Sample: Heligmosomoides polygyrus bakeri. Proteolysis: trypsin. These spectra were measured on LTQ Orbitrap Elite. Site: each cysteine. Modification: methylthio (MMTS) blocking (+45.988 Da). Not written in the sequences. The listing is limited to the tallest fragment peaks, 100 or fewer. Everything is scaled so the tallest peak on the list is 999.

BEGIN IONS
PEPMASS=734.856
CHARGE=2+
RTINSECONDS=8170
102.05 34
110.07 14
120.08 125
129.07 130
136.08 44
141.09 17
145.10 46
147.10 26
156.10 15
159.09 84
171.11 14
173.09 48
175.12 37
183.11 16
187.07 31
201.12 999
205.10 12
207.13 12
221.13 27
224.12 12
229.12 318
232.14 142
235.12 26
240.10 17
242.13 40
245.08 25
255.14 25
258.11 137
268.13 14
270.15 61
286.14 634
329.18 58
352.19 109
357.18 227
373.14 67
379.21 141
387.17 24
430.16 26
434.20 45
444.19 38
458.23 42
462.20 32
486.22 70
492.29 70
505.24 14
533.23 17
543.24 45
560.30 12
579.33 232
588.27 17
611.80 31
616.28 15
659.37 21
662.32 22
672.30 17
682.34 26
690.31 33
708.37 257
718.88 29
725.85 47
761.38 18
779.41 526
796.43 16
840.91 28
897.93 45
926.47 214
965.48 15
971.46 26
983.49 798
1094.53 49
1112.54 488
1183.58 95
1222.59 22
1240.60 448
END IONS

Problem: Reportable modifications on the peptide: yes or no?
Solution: The answer is no.

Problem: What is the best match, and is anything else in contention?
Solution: DIGAEGFAESLFGR (almost certain)

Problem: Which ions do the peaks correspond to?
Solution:
y1: 175.12
y2: 232.14
y3: 379.21
y4: 492.29
y5: 579.33
y6: 708.37
y7: 779.41
y8: 926.47
y9: 983.49
y10: 1112.54
y11: 1183.58
y12: 1240.60
b2: 229.12
b3: 286.14
b4: 357.18
b5: 486.22
b6: 543.24
b7: 690.31
y9-H2O: 965.48
y10-H2O: 1094.53
y12-H2O: 1222.59
y12-H2O^2: 611.80
b3-H2O: 268.13
b7-H2O: 672.30
a2: 201.12
a4: 329.18
a5: 458.23
a7: 662.32
precursor-H2O^2: 725.85
int(IG): 171.11
int(GF): 205.10
int(GAE-H2O): 240.10
int(GAE): 258.11
imm F: 120.08

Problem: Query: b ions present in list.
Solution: b2, b3, b4, b5, b6 and b7.

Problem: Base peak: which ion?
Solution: Assignment for m/z 201.12: a2, i.e. the first 2 residues (DI), charge 1+, minus CO.